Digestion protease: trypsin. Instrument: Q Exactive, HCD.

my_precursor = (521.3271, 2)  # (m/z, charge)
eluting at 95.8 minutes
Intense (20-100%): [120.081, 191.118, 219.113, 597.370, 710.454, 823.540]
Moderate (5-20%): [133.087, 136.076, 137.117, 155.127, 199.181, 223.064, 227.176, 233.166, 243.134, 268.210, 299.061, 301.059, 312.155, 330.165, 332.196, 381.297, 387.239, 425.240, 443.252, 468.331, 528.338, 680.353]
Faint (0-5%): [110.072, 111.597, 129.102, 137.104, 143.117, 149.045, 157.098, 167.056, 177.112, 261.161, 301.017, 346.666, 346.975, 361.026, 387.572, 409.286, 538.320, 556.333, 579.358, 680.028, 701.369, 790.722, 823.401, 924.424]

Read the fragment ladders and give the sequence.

Converting the precursor at m/z 521.3271 (2+) to neutral mass gives 1040.640 Da.

y series read C-terminus first; origin at water plus a proton (19.018):
y1 155.127: +136.109 = K(+8.01)
y2 268.210: +113.083 = L/I
y3 381.297: +113.087 = L/I
y4 468.331: +87.034 = S
y5 597.370: +129.039 = E
y6 710.454: +113.084 = L/I
y7 823.540: +113.086 = L/I
Mass difference, last y ion to MH+: 218.11 = a gap that may be A + F (this step gives no order)

b ladder (N-terminus first), start = proton (1.007):
b2 219.113: +218.106 = a gap that may be A + F (this step gives no order)
b3 332.196: +113.083 = L/I

Putting the steps together: (218.106 Da)LLESLLK(+8). This is not a full sequence. Any L could be I.

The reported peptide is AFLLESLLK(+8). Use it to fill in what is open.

- AF: calculated 218.106, observed 218.106
Total: 1040.636 Da calculated, 1040.640 Da from the precursor.

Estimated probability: 99%
Assigned peaks: 120.081 (imm F); 191.118 (a2); 219.113 (b2); 823.540 (y7); 710.454 (y6); 597.370 (y5); 468.331 (y4); 199.181 (int(LL-CO)); 268.210 (y2); 227.176 (int(LL)); 155.127 (y1); 443.252 (int(LLES)); 332.196 (b3); 312.155 (int(LES-H2O)); 233.166 (int(FL-CO)); 330.165 (int(LES)); 137.117 (y1-H2O); 243.134 (int(LE)); 381.297 (y3); 261.161 (int(FL)); 579.358 (y5-H2O)